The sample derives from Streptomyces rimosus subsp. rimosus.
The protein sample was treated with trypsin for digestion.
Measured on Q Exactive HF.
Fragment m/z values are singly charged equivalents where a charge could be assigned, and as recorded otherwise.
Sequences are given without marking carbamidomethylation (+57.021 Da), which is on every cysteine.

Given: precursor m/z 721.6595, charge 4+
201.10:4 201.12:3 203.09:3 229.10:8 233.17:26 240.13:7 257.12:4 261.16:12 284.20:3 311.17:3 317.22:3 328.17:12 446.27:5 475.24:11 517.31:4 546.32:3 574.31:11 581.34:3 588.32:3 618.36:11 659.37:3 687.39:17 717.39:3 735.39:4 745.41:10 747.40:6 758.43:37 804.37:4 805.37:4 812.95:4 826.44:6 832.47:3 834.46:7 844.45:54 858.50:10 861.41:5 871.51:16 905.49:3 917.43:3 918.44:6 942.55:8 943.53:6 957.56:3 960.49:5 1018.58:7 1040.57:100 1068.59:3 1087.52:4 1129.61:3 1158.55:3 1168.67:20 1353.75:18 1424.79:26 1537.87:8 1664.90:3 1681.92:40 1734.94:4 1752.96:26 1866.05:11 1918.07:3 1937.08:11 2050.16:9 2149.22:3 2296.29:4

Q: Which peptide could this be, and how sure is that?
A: FLPMVFVLALAGSLAGQKPVPETAGTLR
Match confidence: near certain, 99%
Not ruled out: none close

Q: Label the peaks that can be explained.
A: 1040.57 is y10+; 844.45 is y8+; 1681.92 is y17+; 233.17 is a2+; 1424.79 is y14+; 1752.96 is y18+; 1168.67 is y11+; 1353.75 is y13+; 687.39 is internal PMVFVL; 261.16 is b2+; 574.31 is internal PMVFV; 1937.08 is y20+; 618.36 is y6+; 475.24 is internal PMVF; 1866.05 is y19+; 2050.16 is y21+; 229.10 is internal PM; 1537.87 is y15+; 1018.58 is b9+; 834.46 is b7+; 747.40 is y7+; 826.44 is y8-H2O+; 943.53 is y9+; 446.27 is y4+; 517.31 is y5+; 812.95 is y16++; 201.10 is internal PM-CO; 257.12 is internal AGQ; 1734.94 is y18-H2O+; 2296.29 is y23+; 735.39 is b6+; 588.32 is b5+; 1664.90 is y17-NH3+; 717.39 is precursor-NH3++++; 284.20 is internal VLA; 201.12 is internal SL; 2149.22 is y22+; 832.47 is y17-H2O++

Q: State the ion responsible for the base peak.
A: Identity of m/z 1040.57: y10+ - the last 10 residues (PVPETAGTLR), charge 1+.

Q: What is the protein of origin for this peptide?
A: Potassium-transporting ATPase potassium-binding subunit (kdpA, A0ABY3YWN6), residues 495 to 522.

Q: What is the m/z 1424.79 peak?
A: The ion observed at m/z 1424.79 is y14+. It represents the last 14 residues (AGQKPVPETAGTLR), charge 1+.

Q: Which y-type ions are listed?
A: y4, y5, y6, y7, y8, y9, y10, y11, y13, y14, y15, y16, y17, y18, y19, y20, y21, y22 and y23.